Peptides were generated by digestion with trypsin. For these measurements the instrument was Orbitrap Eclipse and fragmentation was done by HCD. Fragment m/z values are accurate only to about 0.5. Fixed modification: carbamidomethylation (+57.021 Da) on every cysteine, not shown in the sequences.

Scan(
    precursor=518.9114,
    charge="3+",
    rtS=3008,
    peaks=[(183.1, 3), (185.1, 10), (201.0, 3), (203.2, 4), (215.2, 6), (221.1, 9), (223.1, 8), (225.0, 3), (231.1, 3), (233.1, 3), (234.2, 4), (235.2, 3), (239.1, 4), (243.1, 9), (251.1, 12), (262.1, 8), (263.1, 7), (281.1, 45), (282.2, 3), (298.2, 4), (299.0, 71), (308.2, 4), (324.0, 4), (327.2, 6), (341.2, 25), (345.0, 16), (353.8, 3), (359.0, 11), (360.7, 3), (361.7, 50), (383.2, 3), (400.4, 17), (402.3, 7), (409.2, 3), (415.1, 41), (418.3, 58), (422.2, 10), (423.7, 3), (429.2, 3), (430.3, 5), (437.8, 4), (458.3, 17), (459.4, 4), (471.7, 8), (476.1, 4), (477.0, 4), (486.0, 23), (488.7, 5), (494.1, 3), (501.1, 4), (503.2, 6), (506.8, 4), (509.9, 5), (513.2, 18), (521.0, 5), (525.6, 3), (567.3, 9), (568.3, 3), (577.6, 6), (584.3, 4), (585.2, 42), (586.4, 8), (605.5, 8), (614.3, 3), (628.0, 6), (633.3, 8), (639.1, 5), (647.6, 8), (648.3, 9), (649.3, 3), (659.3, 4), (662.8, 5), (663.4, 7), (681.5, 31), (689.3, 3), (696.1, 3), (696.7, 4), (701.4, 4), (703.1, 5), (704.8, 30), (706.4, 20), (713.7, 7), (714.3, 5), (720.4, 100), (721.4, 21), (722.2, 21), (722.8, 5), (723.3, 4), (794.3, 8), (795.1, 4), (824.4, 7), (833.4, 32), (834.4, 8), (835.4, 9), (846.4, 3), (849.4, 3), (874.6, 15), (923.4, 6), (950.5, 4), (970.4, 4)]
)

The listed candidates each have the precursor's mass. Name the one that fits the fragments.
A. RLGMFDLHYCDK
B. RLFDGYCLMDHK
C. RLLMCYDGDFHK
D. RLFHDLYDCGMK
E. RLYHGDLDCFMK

(A)

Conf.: very strong
Annotation: 262.1: y2, 327.2: b3, 361.7: y5++, 418.3: y6++, 422.2: y3, 458.3: b4, 459.4: b4 isotope, 486.0: b8++, 513.2: precursor-H2O+++, 567.3: b9++ or y4-H2O, 585.2: y4, 704.8: b11++, 720.4: b6, 721.4: b6 isotope, 722.2: y5, 833.4: b7, 834.4: b7 isotope, 835.4: y6